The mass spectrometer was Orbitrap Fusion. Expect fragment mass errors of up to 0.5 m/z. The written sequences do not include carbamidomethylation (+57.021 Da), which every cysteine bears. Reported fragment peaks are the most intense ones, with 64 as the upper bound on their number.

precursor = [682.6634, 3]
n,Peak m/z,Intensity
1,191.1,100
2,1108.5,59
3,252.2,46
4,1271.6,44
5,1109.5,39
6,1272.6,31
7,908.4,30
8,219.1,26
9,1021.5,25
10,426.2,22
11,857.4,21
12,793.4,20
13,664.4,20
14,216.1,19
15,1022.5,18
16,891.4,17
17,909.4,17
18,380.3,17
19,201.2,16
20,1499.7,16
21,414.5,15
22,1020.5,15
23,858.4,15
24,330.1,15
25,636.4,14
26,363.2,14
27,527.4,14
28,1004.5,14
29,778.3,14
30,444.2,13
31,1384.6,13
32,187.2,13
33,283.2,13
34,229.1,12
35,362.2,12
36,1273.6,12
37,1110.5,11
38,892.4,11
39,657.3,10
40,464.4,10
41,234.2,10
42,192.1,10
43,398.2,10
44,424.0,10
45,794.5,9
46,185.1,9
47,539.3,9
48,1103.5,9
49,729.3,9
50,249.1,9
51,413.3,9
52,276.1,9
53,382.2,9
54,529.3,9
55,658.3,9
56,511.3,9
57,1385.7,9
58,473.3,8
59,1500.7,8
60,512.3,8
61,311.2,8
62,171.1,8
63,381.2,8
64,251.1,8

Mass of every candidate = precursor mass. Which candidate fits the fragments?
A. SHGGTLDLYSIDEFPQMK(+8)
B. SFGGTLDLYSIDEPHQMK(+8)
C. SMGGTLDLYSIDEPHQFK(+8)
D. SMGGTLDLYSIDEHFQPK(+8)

D, i.e. SMGGTLDLYSIDEHFQPK(+8).

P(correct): 99%
Peak labels: 191.1 -> a2, 201.2 -> b2-18, 219.1 -> b2, 234.2 -> y2-18, 252.2 -> y2, 276.1 -> b3, 362.2 -> y3-18, 363.2 -> y3-17, 380.3 -> y3, 511.3 -> y8(2+), 527.4 -> y4, 529.3 -> b6-18, 636.4 -> y10(2+), 664.4 -> y5, 793.4 -> y6, 794.5 -> y6 isotope, 857.4 -> y14(2+), 891.4 -> y7-17, 892.4 -> y7-17 isotope, 908.4 -> y7, 909.4 -> y7 isotope, 1004.5 -> y8-17, 1021.5 -> y8, 1022.5 -> y8 isotope, 1108.5 -> y9, 1109.5 -> y9 isotope, 1271.6 -> y10, 1272.6 -> y10 isotope, 1384.6 -> y11, 1385.7 -> y11 isotope, 1499.7 -> y12, 1500.7 -> y12 isotope